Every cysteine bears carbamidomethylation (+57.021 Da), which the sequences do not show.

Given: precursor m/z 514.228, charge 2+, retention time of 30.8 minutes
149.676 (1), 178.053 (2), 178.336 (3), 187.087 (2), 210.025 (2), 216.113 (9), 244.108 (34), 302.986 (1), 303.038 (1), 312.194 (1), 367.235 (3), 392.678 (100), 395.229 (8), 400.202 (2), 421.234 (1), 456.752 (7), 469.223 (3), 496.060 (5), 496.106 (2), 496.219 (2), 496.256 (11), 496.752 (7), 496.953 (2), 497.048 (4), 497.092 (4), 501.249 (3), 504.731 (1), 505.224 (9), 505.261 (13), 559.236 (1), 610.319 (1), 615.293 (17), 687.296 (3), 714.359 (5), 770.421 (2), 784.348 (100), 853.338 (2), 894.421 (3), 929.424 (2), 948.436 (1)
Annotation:
y3	469.223
y5	687.296
y6	784.348
y6(2+)	392.678
b2	244.108
b5	559.236
b7	853.338
a2	216.113
precursor-H2O(2+)	505.224
Top hit: GWPSMMYR
Chance of being right: 0.90
Molecular formula: C46H66N12O11S2
Calculated mass: 1026.4415 Da
Intensity explained: 68%
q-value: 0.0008
Measured neutral mass: 1026.441 Da
Residues whose order the peaks leave open: G1-W2, S4-M5, M6-Y7

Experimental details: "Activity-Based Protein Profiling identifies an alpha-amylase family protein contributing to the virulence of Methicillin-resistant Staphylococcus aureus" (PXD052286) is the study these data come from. Sample species: Staphylococcus aureus. The sample: strain: USA300 JE2; material: cells; medium: tryptic soy agar with 100 mM MgCl2; time: 24 h growth; extract: streptavidin enrichment of probe-labelled proteins. Enzymatic digestion was performed using trypsin. The peptide ions were fragmented by CID; the mass spectrometer was LTQ Orbitrap.